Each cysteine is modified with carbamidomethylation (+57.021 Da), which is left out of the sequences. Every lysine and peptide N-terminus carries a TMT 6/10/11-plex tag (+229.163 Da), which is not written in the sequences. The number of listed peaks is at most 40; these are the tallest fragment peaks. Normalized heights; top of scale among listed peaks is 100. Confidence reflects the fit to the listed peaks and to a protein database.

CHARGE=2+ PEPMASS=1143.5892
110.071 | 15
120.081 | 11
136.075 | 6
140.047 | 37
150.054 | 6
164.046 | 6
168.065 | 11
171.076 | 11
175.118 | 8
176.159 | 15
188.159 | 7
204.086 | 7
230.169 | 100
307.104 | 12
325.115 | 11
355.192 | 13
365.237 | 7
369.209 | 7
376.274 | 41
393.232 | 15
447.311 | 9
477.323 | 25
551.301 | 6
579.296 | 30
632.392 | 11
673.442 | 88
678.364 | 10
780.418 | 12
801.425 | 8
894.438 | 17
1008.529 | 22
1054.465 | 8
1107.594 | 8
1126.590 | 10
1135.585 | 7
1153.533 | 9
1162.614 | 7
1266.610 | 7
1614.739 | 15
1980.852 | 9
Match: YGEVTDCVLMTDPVTK (very strong, 99%)
PTMs: only the fixed ones | Formula: C94[13C]8H166N20[15N]2O32S2 | Theoretical neutral mass: 2285.1689 Da | Mass error: -2.2 ppm | Bond coverage: 10 of 15 | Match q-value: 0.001 | Residues the ladder does not order: G2-E3, T5-D6, M10-D12, P13-V14
Assignments: 376.274: y_1, 477.323: y_2, 673.442: y_4, 393.232: b_1, 579.296: b_3, 678.364: b_4, 894.438: b_6, 1054.465: b_7, 1153.533: b_8, 1266.610: b_9, 365.237: a_1, 551.301: a_3, 136.075: imm(Y), 230.169: intact tag

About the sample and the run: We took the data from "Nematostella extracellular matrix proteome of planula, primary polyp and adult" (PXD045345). The sample material stems from Nematostella vectensis. Sample details: material: decellularized mesoglea (extracellular matrix). enzyme=trypsin. The instrument used was Q Exactive.